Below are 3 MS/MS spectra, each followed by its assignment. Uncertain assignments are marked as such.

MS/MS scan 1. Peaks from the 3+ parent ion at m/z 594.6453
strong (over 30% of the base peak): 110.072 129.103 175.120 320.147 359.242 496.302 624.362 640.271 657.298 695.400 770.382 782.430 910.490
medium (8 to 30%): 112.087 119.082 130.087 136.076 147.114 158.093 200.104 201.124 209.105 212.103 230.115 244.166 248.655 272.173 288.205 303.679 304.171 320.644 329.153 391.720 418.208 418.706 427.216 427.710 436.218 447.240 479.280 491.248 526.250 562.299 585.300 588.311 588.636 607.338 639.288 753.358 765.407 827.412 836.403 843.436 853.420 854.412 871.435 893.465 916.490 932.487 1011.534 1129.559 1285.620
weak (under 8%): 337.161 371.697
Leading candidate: unknown

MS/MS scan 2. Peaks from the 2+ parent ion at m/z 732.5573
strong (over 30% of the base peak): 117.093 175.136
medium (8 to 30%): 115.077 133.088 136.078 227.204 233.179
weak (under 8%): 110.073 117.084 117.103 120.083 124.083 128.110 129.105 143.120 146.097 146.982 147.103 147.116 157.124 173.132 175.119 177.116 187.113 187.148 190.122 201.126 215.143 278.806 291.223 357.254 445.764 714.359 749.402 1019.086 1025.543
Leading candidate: unidentified

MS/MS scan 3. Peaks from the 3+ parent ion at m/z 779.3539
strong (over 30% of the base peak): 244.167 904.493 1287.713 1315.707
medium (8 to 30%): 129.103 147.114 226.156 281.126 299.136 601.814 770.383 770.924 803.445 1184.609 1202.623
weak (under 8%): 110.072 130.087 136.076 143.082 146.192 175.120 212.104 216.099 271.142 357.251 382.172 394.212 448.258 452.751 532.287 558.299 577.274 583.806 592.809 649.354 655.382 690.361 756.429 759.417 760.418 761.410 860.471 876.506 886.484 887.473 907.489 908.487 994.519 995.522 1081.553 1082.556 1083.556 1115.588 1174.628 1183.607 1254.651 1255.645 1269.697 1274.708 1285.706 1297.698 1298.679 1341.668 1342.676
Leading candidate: no peptide assigned

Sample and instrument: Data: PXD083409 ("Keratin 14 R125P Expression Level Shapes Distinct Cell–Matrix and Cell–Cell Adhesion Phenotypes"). The analysed material came from Homo sapiens. Conditions of this sample: material: integrin adhesion complexes from keratinocytes; time: 72 h culture; extract: DTBP-crosslinked integrin adhesion complex isolation, in-gel trypsin digestion. Digestion of the proteins employed trypsin. Spectra from Q Exactive HF.